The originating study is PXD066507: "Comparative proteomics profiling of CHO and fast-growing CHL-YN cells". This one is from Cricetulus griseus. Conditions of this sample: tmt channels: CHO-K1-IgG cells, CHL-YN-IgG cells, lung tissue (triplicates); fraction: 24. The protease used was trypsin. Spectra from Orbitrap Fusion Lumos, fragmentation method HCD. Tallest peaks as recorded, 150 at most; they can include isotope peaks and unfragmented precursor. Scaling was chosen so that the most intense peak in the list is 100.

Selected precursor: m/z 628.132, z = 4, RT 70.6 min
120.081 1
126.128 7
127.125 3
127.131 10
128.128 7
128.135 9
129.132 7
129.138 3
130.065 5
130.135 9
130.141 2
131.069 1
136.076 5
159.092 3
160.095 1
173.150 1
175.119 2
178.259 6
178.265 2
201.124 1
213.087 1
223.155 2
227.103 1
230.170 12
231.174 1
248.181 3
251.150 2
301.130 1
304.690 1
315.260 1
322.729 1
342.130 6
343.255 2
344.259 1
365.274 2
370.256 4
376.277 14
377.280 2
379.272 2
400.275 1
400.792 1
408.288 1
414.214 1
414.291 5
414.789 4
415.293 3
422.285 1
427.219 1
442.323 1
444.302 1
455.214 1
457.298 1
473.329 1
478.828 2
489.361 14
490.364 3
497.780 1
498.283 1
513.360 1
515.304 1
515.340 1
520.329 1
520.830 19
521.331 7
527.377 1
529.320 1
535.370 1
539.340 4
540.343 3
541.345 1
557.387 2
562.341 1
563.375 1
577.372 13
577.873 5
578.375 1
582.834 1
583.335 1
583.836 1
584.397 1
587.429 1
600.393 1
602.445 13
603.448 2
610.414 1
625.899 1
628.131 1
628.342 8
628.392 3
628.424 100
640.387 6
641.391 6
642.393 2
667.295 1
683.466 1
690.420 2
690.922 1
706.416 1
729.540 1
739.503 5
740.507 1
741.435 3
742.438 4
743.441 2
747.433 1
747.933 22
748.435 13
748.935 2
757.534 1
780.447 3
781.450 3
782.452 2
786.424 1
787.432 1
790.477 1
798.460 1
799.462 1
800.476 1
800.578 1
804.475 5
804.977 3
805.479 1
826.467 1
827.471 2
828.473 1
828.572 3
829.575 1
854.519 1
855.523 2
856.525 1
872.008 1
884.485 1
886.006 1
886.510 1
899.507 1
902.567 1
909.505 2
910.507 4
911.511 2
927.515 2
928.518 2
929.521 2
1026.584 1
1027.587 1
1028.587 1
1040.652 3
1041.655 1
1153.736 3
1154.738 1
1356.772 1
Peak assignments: 126.128 reporter, 127.125 reporter, 127.131 reporter, 128.128 reporter, 128.135 reporter, 129.132 reporter, 129.138 reporter, 130.135 reporter, 130.141 reporter, 136.076 immonium Y, 213.087 internal PD, 223.155 internal HL-CO, 227.103 internal PE, 230.170 cleaved tag, 231.174 cleaved tag isotope, 251.150 internal HL, 301.130 internal YH, 322.729 b2 2+, 342.130 internal PED, 370.256 y4 2+, 376.277 y1, 377.280 y1 isotope, 379.272 b3 2+, 414.214 internal LYH, 455.214 internal DLPE, 489.361 y2, 490.364 y2 isotope, 520.830 b6 2+, 521.331 b6 2+ isotope, 577.372 b7 2+, 577.873 b7 2+ isotope, 578.375 b7 2+ 2nd isotope, 587.429 b1, 602.445 y3, 603.448 y3 isotope, 625.899 b8 2+, 628.131 precursor 4+, 667.295 internal PDLPED, 690.420 b9 2+, 690.922 b9 2+ isotope, 729.540 a3, 739.503 y4, 740.507 y4 isotope, 747.933 b10 2+, 748.435 b10 2+ isotope, 748.935 b10 2+ 2nd isotope, 757.534 b3, 800.578 a4, 804.475 b11 2+, 804.977 b11 2+ isotope, 805.479 b11 2+ 2nd isotope, 828.572 b4, 829.575 b4 isotope, 886.006 b12 2+, 886.510 b12 2+ isotope, 902.567 y5, 1040.652 b6, 1041.655 b6 isotope, 1153.736 b7, 1154.738 b7 isotope, 1356.772 y9
Top hit: (tmt)-K(tmt)GLAPDLPEDLYHLIK(tmt) [50%]; else (tmt)-K(tmt)GLAPDIPEDLYHLIK(tmt) [50%]